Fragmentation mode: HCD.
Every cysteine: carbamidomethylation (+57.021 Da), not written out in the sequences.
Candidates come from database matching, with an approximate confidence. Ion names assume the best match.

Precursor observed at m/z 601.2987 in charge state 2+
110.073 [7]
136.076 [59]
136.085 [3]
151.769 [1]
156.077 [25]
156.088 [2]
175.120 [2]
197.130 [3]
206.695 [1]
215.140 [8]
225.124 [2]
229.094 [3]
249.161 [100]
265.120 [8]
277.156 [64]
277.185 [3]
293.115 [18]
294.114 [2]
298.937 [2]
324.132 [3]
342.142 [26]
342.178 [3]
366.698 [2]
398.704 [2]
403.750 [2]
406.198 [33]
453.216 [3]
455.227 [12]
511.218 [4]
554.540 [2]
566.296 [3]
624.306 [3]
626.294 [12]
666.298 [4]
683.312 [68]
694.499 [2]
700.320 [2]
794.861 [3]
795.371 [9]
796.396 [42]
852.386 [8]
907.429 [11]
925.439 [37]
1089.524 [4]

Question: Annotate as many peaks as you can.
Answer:
  156.08 y1
  342.14 y3
  455.23 y4
  626.29 y6
  683.31 y7
  796.40 y8
  398.70 y8²⁺
  925.44 y9
  277.16 b2
  406.20 b3
  324.13 y3-H2O
  907.43 y9-H2O
  249.16 a2
  229.09 int GGN
  265.12 int YE-CO
  293.12 int YE
  342.18 int IGGN
  110.07 imm. H
  136.08 imm. Y

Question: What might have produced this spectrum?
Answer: LYEIGGNIGEH
Confidence: 0.99

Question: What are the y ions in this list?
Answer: y1, y3, y4, y6, y7, y8 and y9.